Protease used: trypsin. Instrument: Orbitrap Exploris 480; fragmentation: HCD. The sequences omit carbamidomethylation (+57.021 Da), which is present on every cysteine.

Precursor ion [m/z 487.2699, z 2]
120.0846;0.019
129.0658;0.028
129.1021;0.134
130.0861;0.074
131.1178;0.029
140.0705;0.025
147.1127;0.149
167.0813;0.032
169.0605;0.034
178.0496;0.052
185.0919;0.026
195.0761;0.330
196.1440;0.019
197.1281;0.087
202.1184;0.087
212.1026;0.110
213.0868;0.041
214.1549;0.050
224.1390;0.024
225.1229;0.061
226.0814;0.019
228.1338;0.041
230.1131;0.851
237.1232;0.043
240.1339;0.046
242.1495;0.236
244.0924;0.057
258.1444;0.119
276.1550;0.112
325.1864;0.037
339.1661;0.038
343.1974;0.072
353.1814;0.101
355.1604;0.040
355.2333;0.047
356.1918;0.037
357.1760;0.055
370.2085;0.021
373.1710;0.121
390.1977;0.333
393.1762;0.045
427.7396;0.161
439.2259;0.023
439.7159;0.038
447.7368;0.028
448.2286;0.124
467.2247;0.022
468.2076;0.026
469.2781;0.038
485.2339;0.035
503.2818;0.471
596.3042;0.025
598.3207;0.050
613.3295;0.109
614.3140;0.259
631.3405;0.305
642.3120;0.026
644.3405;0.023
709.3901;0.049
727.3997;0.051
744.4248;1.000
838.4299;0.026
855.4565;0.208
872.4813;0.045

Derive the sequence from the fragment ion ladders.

The neutral mass is 972.525 Da for the 2+ precursor at m/z 487.2699.

y ions in order from the C-terminus, measured from water plus a proton (19.018):
y1 147.1127: +128.0949 = K
y2 276.1550: +129.0423 = E
y3 390.1977: +114.0427 = N
y4 503.2818: +113.0841 = L/I
y5 631.3405: +128.0587 = Q
y6 744.4248: +113.0843 = L/I
y7 872.4813: +128.0565 = Q
End of the y ladder to MH+: 101.05 = T

The b series goes from the N-terminus, and its starting value is a proton (1.007):
b2 230.1131: +229.1058 = a gap (could be Q + T, in either order)
b3 343.1974: +113.0843 = L/I

Result: TQLQLNEK, 972.524 Da (calculated). The steps do not tell L from I, so the letters chosen there are not shown by the ladders.

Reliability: almost certain, 99%
Peaks accounted for:
  147.11 y1
  276.16 y2
  390.20 y3
  503.28 y4
  631.34 y5
  744.42 y6
  872.48 y7
  230.11 b2
  343.20 b3
  129.10 y1-H2O
  130.09 y1-NH3
  258.14 y2-H2O
  373.17 y3-NH3
  613.33 y5-H2O
  614.31 y5-NH3
  727.40 y6-NH3
  855.46 y7-NH3
  427.74 y7-H2O 2+
  212.10 b2-H2O
  213.09 b2-NH3
  325.19 b3-H2O
  202.12 a2
  214.15 internal QL-CO
  226.08 internal NE-H2O
  228.13 internal LN
  242.15 internal QL
  244.09 internal NE
  339.17 internal LNE-H2O
  355.23 internal LQL
  356.19 internal QLN
  357.18 internal LNE
  370.21 internal QLQ
  469.28 internal LQLN
  485.23 internal QLNE